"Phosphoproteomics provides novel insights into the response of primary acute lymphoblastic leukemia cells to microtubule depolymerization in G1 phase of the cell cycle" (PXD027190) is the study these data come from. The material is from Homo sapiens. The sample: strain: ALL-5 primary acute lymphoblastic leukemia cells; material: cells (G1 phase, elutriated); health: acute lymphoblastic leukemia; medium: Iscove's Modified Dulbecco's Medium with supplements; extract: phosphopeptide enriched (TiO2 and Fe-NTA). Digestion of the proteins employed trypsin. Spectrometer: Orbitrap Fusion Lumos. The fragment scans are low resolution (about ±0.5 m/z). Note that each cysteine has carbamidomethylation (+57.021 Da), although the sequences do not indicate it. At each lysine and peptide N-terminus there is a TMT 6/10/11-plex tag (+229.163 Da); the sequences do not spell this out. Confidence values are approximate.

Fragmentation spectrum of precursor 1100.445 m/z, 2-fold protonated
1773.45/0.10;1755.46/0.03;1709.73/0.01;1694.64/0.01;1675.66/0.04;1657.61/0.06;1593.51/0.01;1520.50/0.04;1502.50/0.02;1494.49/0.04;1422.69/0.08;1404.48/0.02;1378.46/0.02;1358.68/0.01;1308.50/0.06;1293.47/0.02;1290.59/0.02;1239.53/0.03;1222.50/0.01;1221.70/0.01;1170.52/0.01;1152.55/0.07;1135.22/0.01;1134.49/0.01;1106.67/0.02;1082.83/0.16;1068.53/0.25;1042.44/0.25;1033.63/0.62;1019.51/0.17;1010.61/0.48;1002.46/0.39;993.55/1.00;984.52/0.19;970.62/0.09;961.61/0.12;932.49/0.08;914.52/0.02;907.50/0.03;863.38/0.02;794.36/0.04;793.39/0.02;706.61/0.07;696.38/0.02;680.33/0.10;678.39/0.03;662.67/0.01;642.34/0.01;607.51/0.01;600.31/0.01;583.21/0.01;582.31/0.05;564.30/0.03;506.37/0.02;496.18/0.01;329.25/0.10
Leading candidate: M(ox)ETVSNASSSS(ph)NPSS(ph)PGR [90%]; alternatively M(ox)ETVSNASSSS(ph)NPS(ph)SPGR [5%]
Monoisotopic mass: 2198.8755 Da; Share of listed intensity explained: 18%; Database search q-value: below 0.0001; Source protein: Sister chromatid cohesion protein PDS5 homolog B (PDS5B, Q9NTI5); Location: 1152-1169; Precursor neutral mass: 2198.875 Da
Fragment ions (best match): 329.25 = y3 | 506.37 = b2 | 582.31 = y6-H3PO4 | 678.39 = a4 | 680.33 = y6 | 696.38 = y7-H3PO4 | 706.61 = b4 | 793.39 = b5 | 794.36 = y7 | 863.38 = y8-H3PO4 | 907.50 = b6 | 961.61 = b7-NH3 or y8 | 1152.55 = b9 | 1239.53 = b10 | 1308.50 = b11-H3PO4 | 1422.69 = b12-H3PO4 | 1494.49 = y14 | 1520.50 = b12